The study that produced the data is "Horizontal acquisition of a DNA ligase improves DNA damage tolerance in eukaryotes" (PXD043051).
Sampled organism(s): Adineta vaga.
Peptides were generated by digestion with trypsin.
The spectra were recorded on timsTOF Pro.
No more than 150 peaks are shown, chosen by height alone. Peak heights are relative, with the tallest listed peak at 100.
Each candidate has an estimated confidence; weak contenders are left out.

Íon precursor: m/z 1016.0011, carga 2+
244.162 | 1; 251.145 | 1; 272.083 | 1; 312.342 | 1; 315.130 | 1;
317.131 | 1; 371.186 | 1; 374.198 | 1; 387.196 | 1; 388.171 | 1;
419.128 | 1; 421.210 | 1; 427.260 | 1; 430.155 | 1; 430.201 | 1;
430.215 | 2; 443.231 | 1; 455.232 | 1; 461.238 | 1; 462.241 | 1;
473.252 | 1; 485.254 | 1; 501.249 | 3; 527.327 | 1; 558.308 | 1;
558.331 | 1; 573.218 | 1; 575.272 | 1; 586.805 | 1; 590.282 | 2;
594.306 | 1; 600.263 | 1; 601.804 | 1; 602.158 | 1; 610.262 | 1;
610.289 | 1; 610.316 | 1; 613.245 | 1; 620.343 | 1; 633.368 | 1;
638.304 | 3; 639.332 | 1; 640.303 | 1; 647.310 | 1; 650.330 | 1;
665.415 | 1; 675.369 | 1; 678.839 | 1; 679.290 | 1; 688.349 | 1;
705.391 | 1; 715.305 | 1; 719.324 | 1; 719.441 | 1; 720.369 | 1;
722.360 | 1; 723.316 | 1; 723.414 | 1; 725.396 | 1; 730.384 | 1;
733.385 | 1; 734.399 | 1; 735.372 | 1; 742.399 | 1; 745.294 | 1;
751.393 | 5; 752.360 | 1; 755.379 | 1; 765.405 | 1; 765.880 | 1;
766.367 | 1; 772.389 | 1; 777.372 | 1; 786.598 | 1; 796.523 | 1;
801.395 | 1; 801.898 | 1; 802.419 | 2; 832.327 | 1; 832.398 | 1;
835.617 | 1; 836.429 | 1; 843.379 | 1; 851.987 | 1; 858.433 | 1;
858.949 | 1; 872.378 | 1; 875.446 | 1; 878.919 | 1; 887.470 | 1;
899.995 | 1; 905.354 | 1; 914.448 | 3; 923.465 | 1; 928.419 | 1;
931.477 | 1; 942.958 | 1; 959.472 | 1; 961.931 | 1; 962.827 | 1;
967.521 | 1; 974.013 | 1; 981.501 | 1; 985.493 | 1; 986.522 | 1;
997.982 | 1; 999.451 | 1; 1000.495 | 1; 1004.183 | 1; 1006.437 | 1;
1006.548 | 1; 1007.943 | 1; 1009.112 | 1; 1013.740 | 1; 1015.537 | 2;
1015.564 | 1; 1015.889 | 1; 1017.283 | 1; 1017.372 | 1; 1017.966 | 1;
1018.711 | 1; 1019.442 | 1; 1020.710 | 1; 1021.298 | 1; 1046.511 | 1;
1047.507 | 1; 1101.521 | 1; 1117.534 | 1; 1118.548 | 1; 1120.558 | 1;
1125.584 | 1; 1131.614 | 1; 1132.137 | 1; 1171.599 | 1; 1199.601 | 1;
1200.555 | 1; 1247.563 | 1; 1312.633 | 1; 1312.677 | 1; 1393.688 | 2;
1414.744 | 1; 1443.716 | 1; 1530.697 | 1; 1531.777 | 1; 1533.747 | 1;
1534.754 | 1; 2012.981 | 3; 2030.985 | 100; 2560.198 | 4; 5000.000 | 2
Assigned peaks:
461.24 y5
590.28 y6
719.32 y7
832.40 y8
931.48 y9
1046.51 y10
1117.53 y11
1393.69 y13
765.88 y14^2+
801.40 y15^2+
923.47 y17^2+
317.13 b3
430.22 b4
501.25 b5
638.30 b6
751.39 b7
914.45 b8
985.49 b9
1199.60 b11
1312.68 b12
878.92 b16^2+
942.96 b18^2+
443.23 y5-H2O
688.35 y13-H2O^2+
733.39 b7-H2O
777.37 b14-NH3^2+
473.25 a5
610.32 a6
1171.60 a11
2030.99 precursor
462.24 y5 isotope
801.90 y15^2+ isotope
1047.51 y10 isotope
Proposed peptides:
1) NAMLAHLYADVIEEEGAGK [highly likely]
Mods: none
Precursor error: +4.8 ppm
Explained intensity: 70%
Cleavages seen: 15 of 18
Precursor neutral mass: 2029.988 Da